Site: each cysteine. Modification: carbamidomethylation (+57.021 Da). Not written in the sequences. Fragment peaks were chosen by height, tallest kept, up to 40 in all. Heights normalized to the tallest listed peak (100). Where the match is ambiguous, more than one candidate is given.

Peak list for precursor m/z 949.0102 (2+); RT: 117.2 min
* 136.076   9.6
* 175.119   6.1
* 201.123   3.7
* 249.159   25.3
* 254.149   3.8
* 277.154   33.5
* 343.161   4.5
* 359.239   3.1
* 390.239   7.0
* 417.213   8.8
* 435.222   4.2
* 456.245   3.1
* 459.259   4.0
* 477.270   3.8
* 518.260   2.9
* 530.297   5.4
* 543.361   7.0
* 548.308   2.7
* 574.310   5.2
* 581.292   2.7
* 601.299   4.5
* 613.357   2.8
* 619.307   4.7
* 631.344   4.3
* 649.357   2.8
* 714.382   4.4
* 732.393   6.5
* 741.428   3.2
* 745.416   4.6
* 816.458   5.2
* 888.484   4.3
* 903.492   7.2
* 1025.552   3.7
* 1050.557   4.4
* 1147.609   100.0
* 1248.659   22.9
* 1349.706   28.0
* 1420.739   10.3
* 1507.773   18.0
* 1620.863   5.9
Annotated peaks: y(11) at 1147.609 | b(2) at 277.154 | y(13) at 1349.706 | a(2) at 249.159 | y(12) at 1248.659 | y(15) at 1507.773 | y(14) at 1420.739 | Y immonium at 136.076 | y(9) at 903.492 | b(3) at 390.239 | y(5) at 543.361 | b(7)-18 at 732.393 | y(1) at 175.119 | y(16) at 1620.863 | b(5)-18 at 530.297 | y(11)^2 at 574.310 | y(8) at 816.458 | y(7) at 745.416 | y(10) at 1050.557 | b(6)-18 at 631.344 | b(4)-18 at 459.259 | b(4) at 477.270 | IS internal at 201.123 | y(3) at 359.239 | b(6) at 649.357 | b(5) at 548.308
Call: YIISATTPFSASDLAAIR
Posterior probability: 99%
PTMs: none | Precursor mass error: +3.5 ppm | Cleavages seen: 13 of 17 | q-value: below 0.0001 | Order not fixed by the main ion series: Y1-I2, S12-D13, L14-A15, A16-I17

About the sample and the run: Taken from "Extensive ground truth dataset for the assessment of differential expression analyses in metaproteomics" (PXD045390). Enzymatic digestion was performed using trypsin. Acquisition: HCD on Orbitrap Exploris 480.